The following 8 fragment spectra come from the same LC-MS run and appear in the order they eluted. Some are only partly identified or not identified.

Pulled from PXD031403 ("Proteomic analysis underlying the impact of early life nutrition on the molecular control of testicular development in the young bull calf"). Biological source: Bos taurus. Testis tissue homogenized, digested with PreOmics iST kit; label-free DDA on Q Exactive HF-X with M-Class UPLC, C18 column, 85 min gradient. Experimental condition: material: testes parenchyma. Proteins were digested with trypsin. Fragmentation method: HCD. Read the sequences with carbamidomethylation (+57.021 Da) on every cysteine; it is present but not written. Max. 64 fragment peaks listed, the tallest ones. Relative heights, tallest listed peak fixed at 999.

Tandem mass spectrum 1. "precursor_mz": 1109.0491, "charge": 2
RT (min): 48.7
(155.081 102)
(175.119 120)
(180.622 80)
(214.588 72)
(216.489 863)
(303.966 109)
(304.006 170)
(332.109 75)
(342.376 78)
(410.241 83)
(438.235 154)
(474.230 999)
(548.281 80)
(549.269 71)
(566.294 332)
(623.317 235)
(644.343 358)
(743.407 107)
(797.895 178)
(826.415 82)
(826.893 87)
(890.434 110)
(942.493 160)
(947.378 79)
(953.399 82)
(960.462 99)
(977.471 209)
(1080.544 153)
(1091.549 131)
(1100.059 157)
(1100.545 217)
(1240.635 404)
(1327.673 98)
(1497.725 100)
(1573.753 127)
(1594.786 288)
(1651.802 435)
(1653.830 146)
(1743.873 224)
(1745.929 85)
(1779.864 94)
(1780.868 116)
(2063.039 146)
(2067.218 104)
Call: GPP(ox)GLQGPP(ox)GSP(ox)GQAGAVGIP(ox)GER
Chance of being right: 0.70
Peak labels: 175.12 [y1+ +R] | 474.23 [y4+ +P(ox)GE] | 644.34 [y6+ +GI] | 743.41 [y7+ +V] | 942.49 [y10+ +AGA] | 1240.64 [y13+ +P(ox)GQ] | 1327.67 [y14+ +S] | 1497.73 [y16+ +P(ox)G] | 1594.79 [y17+ +P] | 797.90 [y17++] | 1651.80 [y18+ +G] | 826.42 [y18++] | 1779.86 [y19+ +Q] | 2063.04 [y22+ +P(ox)GL] | 1080.54 [y23++ +P] | 155.08 [b2+ +GP] | 438.24 [b5+ +P(ox)GL] | 566.29 [b6+ +Q] | 623.32 [b7+ +G] | 890.43 [b10+ +PP(ox)G] | 977.47 [b11+ +S] | 1573.75 [b18+] | 1743.87 [b20+ +GI] | 548.28 [b6-H2O+] | 549.27 [b6-NH3+] | 410.24 [a5+] | 1100.06 [p-H2O++] | 1100.55 [p-NH3++] | 1780.87 [y19+ M+1]

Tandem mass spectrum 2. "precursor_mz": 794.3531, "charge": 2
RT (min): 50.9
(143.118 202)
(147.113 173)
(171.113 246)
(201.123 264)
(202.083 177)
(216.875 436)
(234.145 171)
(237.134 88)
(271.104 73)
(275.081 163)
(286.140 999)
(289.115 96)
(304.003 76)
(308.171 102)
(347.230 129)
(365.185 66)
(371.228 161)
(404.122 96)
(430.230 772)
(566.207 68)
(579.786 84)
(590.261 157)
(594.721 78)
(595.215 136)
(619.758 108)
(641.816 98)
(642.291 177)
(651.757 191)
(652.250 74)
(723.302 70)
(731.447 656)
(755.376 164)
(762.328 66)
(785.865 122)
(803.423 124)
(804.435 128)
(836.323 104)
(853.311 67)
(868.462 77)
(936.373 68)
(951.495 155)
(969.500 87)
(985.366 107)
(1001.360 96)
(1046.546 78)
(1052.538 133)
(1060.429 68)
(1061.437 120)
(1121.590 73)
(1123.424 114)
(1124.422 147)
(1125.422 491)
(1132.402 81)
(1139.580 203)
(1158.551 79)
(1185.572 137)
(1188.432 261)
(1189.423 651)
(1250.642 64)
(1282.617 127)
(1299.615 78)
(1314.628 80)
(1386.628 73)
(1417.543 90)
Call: SNSCSTFNN(deam)DILSK
Chance of being right: 0.35
Other candidates: SNSCSTFN(deam)NDILSK [0.35]
The doubt is over which residue is modified.
Peak labels (best match): 147.11 [y1+ +K] | 234.15 [y2+ +S] | 347.23 [y3+ +L] | 951.50 [y8+] | 1052.54 [y9+ +T] | 1139.58 [y10+ +S] | 1386.63 [y12+ +SC] | 202.08 [b2+ +SN] | 289.12 [b3+ +S] | 271.10 [b3-H2O+]

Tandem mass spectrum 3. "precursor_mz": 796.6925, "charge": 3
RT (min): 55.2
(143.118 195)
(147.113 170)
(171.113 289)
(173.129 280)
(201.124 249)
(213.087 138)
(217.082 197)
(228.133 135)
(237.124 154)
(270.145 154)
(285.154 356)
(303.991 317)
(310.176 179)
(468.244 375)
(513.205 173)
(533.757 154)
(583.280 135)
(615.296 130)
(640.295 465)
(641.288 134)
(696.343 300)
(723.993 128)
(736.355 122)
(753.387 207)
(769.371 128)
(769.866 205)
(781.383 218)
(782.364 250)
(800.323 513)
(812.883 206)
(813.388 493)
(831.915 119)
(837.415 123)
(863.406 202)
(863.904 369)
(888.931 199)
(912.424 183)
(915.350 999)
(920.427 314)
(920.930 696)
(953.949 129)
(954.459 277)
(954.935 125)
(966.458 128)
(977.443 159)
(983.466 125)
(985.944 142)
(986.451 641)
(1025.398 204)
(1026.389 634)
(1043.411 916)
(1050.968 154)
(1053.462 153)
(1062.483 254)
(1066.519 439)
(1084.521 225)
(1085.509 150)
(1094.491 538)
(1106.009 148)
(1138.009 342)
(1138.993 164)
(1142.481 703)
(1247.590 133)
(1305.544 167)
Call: LSSEMNTSTVN(deam)SAREELM(ox)ESR
Chance of being right: 0.65
Peak labels: 769.87 [y13++] | 813.39 [y14++ +S] | 863.90 [y15++ +T] | 920.93 [y16++ +N] | 986.45 [y17++ +M] | 1050.97 [y18++ +E] | 1094.49 [y19++ +S] | 1138.01 [y20++ +S] | 201.12 [b2+ +LS] | 781.38 [y14-CH4SO++] | 888.93 [y16-CH4SO++] | 912.42 [y16-NH3++] | 977.44 [y17-H2O++] | 1106.01 [y20-CH4SO++] | 270.15 [b3-H2O+] | 173.13 [a2+]

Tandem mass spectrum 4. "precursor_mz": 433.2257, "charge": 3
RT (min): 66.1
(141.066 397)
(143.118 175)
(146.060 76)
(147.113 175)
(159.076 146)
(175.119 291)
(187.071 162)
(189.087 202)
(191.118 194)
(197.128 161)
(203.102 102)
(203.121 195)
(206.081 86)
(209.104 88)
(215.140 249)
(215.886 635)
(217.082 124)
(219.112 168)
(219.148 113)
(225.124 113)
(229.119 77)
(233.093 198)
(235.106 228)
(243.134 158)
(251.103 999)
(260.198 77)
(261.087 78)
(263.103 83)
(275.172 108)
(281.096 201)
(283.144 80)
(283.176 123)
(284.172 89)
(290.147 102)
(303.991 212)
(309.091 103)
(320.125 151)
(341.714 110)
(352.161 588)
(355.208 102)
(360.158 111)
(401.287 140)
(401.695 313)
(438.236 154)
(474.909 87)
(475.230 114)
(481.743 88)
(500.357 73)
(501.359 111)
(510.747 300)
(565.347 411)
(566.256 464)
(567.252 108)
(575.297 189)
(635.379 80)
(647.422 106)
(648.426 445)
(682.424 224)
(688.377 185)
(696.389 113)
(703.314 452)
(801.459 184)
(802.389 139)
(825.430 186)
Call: LQ(deam)MVEMPLAHK
Chance of being right: 0.85
Modifications: deamidation on Q2; Share of listed intensity explained: 14%; Bonds covered: 7 of 10; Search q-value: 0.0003; Taxon: Bos taurus
Peak labels: 147.11 [y1+ +K] | 284.17 [y2+ +H] | 355.21 [y3+ +A] | 565.35 [y5+ +PL] | 283.18 [y5++] | 696.39 [y6+ +M] | 825.43 [y7+ +E] | 243.13 [b2+ +LQ(deam)] | 225.12 [b2-H2O+] | 215.14 [a2+]

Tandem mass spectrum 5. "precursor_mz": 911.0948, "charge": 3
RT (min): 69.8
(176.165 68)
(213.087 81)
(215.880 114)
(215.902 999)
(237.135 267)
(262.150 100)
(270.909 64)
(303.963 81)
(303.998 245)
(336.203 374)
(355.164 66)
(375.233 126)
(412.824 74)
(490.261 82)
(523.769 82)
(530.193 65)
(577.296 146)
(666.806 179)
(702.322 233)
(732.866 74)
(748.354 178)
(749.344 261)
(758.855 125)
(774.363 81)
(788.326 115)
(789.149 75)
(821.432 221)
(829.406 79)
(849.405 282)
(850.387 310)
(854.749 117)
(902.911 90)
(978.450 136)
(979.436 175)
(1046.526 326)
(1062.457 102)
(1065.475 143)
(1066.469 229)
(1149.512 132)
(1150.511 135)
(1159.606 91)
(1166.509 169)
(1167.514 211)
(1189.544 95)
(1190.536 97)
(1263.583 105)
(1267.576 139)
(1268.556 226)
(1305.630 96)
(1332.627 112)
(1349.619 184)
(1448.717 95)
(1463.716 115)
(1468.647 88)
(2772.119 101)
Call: VHVPSGPFPDTESLTTSETGN(deam)SDISR
Chance of being right: 0.90
Modifications: deamidation on N21; Share of listed intensity explained: 42%; Bonds covered: 14 of 25; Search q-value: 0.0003; Taxon: Bos taurus
Peak labels: 262.15 [y2+ +SR] | 375.23 [y3+ +I] | 490.26 [y4+ +D] | 577.30 [y5+ +S] | 749.34 [y7+ +GN(deam)] | 850.39 [y8+ +T] | 979.44 [y9+ +E] | 1066.47 [y10+ +S] | 1167.51 [y11+ +T] | 1268.56 [y12+ +T] | 237.14 [b2+ +VH] | 336.20 [b3+ +V] | 821.43 [b8+] | 1263.58 [b12+] | 1463.72 [b14+ +SL] | 1149.51 [y11-H2O+] | 1189.54 [y23-H2O++] | 1332.63 [b13-H2O+] | 666.81 [b13-H2O++] | 213.09 [PD internal] | 1150.51 [y11-H2O+ M+1]

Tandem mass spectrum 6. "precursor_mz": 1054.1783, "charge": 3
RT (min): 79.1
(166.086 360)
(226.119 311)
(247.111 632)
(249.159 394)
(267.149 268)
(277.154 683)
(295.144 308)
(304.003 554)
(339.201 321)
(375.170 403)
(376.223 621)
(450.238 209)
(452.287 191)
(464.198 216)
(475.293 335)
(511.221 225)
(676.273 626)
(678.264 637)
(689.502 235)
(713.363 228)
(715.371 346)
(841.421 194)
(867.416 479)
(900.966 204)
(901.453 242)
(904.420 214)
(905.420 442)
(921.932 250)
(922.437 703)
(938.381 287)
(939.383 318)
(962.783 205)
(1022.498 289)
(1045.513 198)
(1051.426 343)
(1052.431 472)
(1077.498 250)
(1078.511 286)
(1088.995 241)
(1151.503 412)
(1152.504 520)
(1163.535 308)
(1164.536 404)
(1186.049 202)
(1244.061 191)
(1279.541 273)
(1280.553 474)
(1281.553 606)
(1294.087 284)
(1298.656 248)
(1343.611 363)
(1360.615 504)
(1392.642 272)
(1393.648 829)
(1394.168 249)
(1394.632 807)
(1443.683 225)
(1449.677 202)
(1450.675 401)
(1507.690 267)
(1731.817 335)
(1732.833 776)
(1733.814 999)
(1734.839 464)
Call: YLVVVTDGHPLEGYKEPCGGLEDAVN(deam)EAK
Chance of being right: 0.35
Peak labels: 1360.62 [y13+] | 1089.00 [y20++] | 1186.05 [y22++ +GH] | 1294.09 [y24++ +TD] | 1343.61 [y25++ +V] | 277.15 [b2+ +YL] | 376.22 [b3+ +V] | 475.29 [b4+ +V] | 900.97 [b16++] | 1507.69 [b28++] | 249.16 [a2+]

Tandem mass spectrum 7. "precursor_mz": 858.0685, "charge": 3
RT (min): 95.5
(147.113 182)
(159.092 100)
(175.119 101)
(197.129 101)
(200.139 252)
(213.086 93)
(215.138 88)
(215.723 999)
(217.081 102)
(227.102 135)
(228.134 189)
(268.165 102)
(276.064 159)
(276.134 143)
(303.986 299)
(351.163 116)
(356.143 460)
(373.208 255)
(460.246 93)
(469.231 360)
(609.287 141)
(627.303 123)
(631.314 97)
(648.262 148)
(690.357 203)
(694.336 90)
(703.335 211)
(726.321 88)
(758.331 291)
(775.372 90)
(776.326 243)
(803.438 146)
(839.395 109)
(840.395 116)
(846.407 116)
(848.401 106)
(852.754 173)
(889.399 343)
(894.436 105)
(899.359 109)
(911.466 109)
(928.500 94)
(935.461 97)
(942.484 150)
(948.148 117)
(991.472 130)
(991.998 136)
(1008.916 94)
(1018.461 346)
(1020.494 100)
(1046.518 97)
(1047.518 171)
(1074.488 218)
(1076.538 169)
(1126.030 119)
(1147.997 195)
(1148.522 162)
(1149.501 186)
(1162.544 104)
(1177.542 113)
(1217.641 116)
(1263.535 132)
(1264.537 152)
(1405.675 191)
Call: NLFQQTTISFQNMELQDCPEK isolated at M+1
Chance of being right: 0.99
Modifications: only the fixed ones; Share of listed intensity explained: 26%; Bonds covered: 10 of 20; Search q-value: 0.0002; Taxon: Bos taurus
Peak labels: 147.11 [y1+ +K] | 373.21 [y3+ +PE] | 648.26 [y5+ +DC] | 776.33 [y6+ +Q] | 889.40 [y7+ +L] | 1018.46 [y8+ +E] | 1149.50 [y9+ +M] | 1263.54 [y10+ +N] | 228.13 [b2+ +NL] | 631.31 [b5+ +FQQ] | 928.50 [b8-H2O+] | 1405.68 [b12-NH3+] | 200.14 [a2+] | 1264.54 [y10+ M+1]

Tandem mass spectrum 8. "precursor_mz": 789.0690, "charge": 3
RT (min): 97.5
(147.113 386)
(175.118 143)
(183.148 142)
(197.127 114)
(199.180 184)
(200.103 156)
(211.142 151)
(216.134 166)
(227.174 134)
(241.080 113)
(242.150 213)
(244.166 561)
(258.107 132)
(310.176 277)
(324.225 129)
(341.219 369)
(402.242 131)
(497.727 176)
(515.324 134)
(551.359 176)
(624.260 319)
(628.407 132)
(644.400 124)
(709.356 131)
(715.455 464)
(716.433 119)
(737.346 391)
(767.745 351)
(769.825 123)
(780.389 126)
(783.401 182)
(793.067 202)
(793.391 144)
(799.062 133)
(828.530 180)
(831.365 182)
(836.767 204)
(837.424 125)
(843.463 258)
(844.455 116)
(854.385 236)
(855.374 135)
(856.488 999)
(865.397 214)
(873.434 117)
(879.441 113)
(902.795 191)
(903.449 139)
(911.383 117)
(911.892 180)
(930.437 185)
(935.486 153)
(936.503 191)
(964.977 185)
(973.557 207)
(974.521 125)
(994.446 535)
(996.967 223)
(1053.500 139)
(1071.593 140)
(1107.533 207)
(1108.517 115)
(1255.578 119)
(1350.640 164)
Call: KLDDSYSEAVRQNEELN(deam)LLK
Chance of being right: 0.15
Other candidates: KLDDSYSEAVRQN(deam)EELNLLK [0.15]; KLDDSYSEAVRQ(deam)NEELNLLK [0.05]
The doubt is over which residue is modified.
Peak labels (best match): 147.11 [y1+ +K] | 1108.52 [b10+] | 996.97 [b17++] | 1053.50 [b18++ +L] | 930.44 [b16-H2O++] | 783.40 [p-NH3+++]